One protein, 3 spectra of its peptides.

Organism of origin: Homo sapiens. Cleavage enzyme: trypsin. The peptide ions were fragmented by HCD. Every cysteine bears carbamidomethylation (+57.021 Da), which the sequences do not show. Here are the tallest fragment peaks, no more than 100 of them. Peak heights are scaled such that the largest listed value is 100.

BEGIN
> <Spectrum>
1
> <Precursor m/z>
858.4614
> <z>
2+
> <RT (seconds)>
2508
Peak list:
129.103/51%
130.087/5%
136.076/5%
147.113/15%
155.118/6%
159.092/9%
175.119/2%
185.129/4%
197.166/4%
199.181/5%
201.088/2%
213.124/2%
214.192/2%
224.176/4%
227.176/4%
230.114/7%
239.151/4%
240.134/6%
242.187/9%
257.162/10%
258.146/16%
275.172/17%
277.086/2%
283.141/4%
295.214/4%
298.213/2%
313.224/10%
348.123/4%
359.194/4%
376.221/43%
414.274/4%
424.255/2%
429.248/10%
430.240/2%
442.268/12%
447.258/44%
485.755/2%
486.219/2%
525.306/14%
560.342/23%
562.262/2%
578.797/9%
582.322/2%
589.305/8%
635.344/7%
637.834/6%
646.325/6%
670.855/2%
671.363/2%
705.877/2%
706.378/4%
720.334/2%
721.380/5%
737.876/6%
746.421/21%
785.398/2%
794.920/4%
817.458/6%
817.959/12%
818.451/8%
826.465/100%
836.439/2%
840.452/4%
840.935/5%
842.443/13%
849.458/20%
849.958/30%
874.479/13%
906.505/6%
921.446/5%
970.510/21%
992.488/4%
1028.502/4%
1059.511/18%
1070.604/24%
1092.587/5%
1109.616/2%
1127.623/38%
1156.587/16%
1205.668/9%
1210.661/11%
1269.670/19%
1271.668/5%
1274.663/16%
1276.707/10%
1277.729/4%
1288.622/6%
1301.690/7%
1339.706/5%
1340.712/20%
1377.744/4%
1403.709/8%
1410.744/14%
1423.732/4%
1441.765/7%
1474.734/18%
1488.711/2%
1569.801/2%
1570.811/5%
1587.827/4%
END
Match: KIAEM[+15.9949]GPVQWLATQK (99%)
Fragment assignments: 147.113 = y1 | 275.172 = y2 | 376.221 = y3 | 447.258 = y4 | 560.342 = y5 | 746.421 = y6 | 874.479 = y7 | 1070.604 = y9 | 1127.623 = y10 | 1274.663 = y11 | 637.834 = y11^2+ | 1403.709 = y12 | 1474.734 = y13 | 737.876 = y13^2+ | 1587.827 = y14 | 242.187 = b2 | 313.224 = b3 | 442.268 = b4 | 589.305 = b5 | 646.325 = b6 | 842.443 = b8 | 970.510 = b9 | 485.755 = b9^2+ | 1156.587 = b10 | 578.797 = b10^2+ | 1269.670 = b11 | 635.344 = b11^2+ | 1340.712 = b12 | 670.855 = b12^2+ | 1441.765 = b13 | 721.380 = b13^2+ | 1569.801 = b14 | 129.103 = y1-18 | 130.087 = y1-17 | 257.162 = y2-18 | 258.146 = y2-17 | 359.194 = y3-17 | 429.248 = y4-18 | 1109.616 = y10-18 | 1210.661 = y11-64 | 1339.706 = y12-64 | 1410.744 = y13-64 | 705.877 = y13-64^2+ | 1570.811 = y14-17 | 224.176 = b2-18 | 295.214 = b3-18 | 424.255 = b4-18 | 525.306 = b5-64 | 906.505 = b9-64 | 1092.587 = b10-64 | 1205.668 = b11-64 | 1276.707 = b12-64 | 1423.732 = b13-18 | 214.192 = a2 | 414.274 = a4 | 826.465 = precursor-64^2+ | 849.458 = precursor-18^2+ | 849.958 = precursor-17^2+ | 185.129 = internal IA | 201.088 = internal AE | 230.114 = internal TQ | 277.086 = internal EM[+15.9949] | 348.123 = internal AEM[+15.9949] | 159.092 = W immonium | 671.363 = b12^2+ M+1

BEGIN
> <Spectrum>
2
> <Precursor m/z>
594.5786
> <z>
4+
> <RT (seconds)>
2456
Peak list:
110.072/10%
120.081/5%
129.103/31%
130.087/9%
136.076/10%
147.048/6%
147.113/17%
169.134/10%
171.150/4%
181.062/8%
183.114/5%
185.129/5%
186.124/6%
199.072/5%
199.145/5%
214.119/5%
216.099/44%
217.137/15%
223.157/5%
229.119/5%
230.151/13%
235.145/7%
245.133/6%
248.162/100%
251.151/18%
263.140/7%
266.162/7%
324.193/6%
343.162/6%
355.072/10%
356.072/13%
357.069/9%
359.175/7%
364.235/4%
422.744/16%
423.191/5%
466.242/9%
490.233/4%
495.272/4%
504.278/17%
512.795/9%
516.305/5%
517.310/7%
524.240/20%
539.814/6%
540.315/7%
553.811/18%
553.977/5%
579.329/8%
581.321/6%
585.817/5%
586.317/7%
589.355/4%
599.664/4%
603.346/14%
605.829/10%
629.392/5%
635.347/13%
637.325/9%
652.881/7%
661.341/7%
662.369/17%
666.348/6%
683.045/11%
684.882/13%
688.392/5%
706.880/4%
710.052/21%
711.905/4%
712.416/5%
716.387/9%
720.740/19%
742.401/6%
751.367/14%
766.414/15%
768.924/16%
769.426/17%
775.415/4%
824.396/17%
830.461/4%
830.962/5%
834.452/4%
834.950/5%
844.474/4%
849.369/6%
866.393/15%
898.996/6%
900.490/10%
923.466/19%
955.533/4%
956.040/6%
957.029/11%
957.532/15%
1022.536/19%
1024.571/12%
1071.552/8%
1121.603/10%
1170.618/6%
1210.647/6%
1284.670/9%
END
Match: SQIHLHKYVVVYFREIDTK (99%)
Fragment assignments: 147.113 = y1 | 248.162 = y2 | 1071.552 = y8 | 1170.618 = y9 | 585.817 = y9^2+ | 635.347 = y10^2+ | 684.882 = y11^2+ | 766.414 = y12^2+ | 830.461 = y13^2+ | 553.977 = y13^3+ | 898.996 = y14^2+ | 599.664 = y14^3+ | 955.533 = y15^2+ | 683.045 = y16^3+ | 720.740 = y17^3+ | 216.099 = b2 | 466.242 = b4 | 579.329 = b5 | 716.387 = b6 | 844.474 = b7 | 422.744 = b7^2+ | 504.278 = b8^2+ | 553.811 = b9^2+ | 603.346 = b10^2+ | 652.881 = b11^2+ | 710.052 = b17^3+ | 129.103 = y1-18 | 130.087 = y1-17 | 230.151 = y2-18 | 199.072 = b2-17 | 495.272 = b8-18^2+ | 688.392 = a6 | 171.150 = internal VV-28 | 199.145 = internal VV | 223.157 = internal IH-28 | 229.119 = internal ID | 235.145 = internal YV-28 | 251.151 = internal IH | 263.140 = internal YV | 266.162 = internal HK | 364.235 = internal IHL | 516.305 = internal HLHK | 110.072 = H immonium | 120.081 = F immonium | 136.076 = Y immonium | 586.317 = y9^2+ M+1 | 830.962 = y13^2+ M+1 | 956.040 = y15^2+ M+1

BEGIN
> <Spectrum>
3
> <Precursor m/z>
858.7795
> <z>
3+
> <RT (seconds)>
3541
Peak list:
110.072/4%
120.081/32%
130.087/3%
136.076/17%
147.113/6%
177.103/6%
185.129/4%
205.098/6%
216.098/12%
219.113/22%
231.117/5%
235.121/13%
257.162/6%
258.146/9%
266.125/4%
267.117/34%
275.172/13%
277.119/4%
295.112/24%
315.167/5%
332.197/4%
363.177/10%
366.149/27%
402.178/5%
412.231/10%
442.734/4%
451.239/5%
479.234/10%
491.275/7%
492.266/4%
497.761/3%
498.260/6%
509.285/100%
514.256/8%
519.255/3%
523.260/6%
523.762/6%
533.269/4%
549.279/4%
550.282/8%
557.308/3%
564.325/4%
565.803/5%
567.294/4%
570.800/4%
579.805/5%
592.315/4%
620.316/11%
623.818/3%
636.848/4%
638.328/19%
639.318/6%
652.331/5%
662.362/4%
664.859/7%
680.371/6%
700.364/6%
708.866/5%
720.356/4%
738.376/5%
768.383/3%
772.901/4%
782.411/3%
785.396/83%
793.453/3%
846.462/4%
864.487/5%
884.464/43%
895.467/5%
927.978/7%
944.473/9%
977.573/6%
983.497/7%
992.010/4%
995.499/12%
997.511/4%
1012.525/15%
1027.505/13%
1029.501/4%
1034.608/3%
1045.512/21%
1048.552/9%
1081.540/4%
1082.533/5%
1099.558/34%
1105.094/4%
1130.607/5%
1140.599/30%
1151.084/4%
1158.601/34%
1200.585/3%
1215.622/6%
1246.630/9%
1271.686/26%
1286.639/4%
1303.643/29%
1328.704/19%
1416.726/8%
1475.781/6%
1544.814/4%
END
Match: YMALIQHSTIIGFSQVFEPHQK (99%)
Fragment assignments: 147.113 = y1 | 275.172 = y2 | 412.231 = y3 | 509.285 = y4 | 638.328 = y5 | 785.396 = y6 | 884.464 = y7 | 442.734 = y7^2+ | 1012.525 = y8 | 1099.558 = y9 | 550.282 = y9^2+ | 1246.630 = y10 | 623.818 = y10^2+ | 1303.643 = y11 | 652.331 = y11^2+ | 1416.726 = y12 | 708.866 = y12^2+ | 927.978 = y16^2+ | 992.010 = y17^2+ | 1048.552 = y18^2+ | 1105.094 = y19^2+ | 1140.599 = y20^2+ | 295.112 = b2 | 366.149 = b3 | 479.234 = b4 | 592.315 = b5 | 944.473 = b8 | 1045.512 = b9 | 523.260 = b9^2+ | 1158.601 = b10 | 579.805 = b10^2+ | 1271.686 = b11 | 1328.704 = b12 | 664.859 = b12^2+ | 1475.781 = b13 | 895.467 = b16^2+ | 130.087 = y1-17 | 257.162 = y2-18 | 258.146 = y2-17 | 491.275 = y4-18 | 620.316 = y5-18 | 995.499 = y8-17 | 497.761 = y8-18^2+ | 1081.540 = y9-18 | 1082.533 = y9-17 | 700.364 = y12-17^2+ | 983.497 = y17-17^2+ | 1027.505 = b9-18 | 514.256 = b9-18^2+ | 570.800 = b10-18^2+ | 1544.814 = b14-18 | 772.901 = b14-18^2+ | 267.117 = a2 | 451.239 = a4 | 564.325 = a5 | 1130.607 = a10 | 177.103 = internal GF-28 | 185.129 = internal AL | 205.098 = internal GF | 216.098 = internal SQ | 235.121 = internal PH | 266.125 = internal QH | 277.119 = internal FE | 315.167 = internal SQV | 363.177 = internal PHQ | 110.072 = H immonium | 120.081 = F immonium | 136.076 = Y immonium | 523.762 = b9^2+ M+1

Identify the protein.
Interleukin-17 receptor B (IL17RB, Q9NRM6).

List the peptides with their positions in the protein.
YMALIQHSTIIGFSQVFEPHQK (207-228), KIAEMGPVQWLATQK (372-386), SQIHLHKYVVVYFREIDTK (436-454).

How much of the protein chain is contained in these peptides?
56 of the 502 residues, or 11%.